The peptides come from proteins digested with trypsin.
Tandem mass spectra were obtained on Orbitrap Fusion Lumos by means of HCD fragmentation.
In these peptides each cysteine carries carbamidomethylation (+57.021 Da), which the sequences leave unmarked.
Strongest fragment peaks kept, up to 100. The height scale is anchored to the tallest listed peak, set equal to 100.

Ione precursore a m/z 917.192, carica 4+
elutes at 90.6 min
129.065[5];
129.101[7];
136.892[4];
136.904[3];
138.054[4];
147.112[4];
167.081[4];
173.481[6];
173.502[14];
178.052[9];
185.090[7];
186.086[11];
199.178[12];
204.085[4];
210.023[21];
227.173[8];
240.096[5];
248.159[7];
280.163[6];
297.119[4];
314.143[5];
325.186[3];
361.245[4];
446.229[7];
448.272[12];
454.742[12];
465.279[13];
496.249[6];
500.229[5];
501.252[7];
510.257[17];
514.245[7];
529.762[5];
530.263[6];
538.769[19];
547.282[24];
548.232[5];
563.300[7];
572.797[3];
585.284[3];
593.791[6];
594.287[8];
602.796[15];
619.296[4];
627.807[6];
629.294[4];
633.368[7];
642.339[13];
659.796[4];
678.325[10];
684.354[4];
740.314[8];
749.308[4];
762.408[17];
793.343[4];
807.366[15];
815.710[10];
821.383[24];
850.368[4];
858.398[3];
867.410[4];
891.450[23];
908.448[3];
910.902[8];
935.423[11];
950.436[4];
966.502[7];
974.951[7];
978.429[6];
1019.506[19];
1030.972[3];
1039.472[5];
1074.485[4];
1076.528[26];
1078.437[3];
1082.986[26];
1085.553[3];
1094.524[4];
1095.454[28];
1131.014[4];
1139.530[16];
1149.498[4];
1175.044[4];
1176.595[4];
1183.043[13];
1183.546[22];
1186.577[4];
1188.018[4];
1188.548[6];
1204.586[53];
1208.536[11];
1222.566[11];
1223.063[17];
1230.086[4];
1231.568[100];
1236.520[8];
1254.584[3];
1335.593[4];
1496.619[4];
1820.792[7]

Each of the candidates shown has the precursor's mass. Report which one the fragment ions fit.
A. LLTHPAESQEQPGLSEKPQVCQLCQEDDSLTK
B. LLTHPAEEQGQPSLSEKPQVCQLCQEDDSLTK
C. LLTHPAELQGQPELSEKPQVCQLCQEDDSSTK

LLTHPAEEQGQPSLSEKPQVCQLCQEDDSLTK, listed as B.

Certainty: 99%
Fragment matches: 147.112 = y1, 248.159 = y2, 361.245 = y3, 448.272 = y4, 563.300 = y5, 678.325 = y6, 807.366 = y7, 935.423 = y8, 1095.454 = y9, 548.232 = y9(2+), 1208.536 = y10, 1496.619 = y12, 1820.792 = y15, 910.902 = y15(2+), 974.951 = y16(2+), 1039.472 = y17(2+), 1082.986 = y18(2+), 1139.530 = y19(2+), 1183.043 = y20(2+), 1231.568 = y21(2+), 821.383 = y21(3+), 227.173 = b2, 465.279 = b4, 633.368 = b6, 762.408 = b7, 891.450 = b8, 446.229 = b8(2+), 1019.506 = b9, 510.257 = b9(2+), 1076.528 = b10, 538.769 = b10(2+), 1204.586 = b11, 602.796 = b11(2+), 1085.553 = b20(2+), 129.101 = y1-H2O, 1078.437 = y9-NH3, 659.796 = y11-H2O(2+), 1131.014 = y19-NH3(2+), 1222.566 = y21-H2O(2+), 1223.063 = y21-NH3(2+), 501.252 = b9-H2O(2+), 529.762 = b10-H2O(2+), 1186.577 = b11-H2O, 593.791 = b11-H2O(2+), 594.287 = b11-NH3(2+), 199.178 = a2, 1176.595 = a11, 167.081 = internal-PS-H2O, 185.090 = internal-PS, 186.086 = internal-QG, 314.143 = internal-QGQ, 325.186 = internal-PQV, 514.245 = internal-PSLSE, 642.339 = internal-PSLSEK, 530.263 = b10-H2O(2+) iso1, 1183.546 = y20(2+) iso1
Likely co-fragmented peptide: DLEAAVSSEDDTANLER, 2+, precursor 917.92. Ions: 500.229 = b5, 1149.498 = y10, 1236.520 = y11, 1335.593 = y12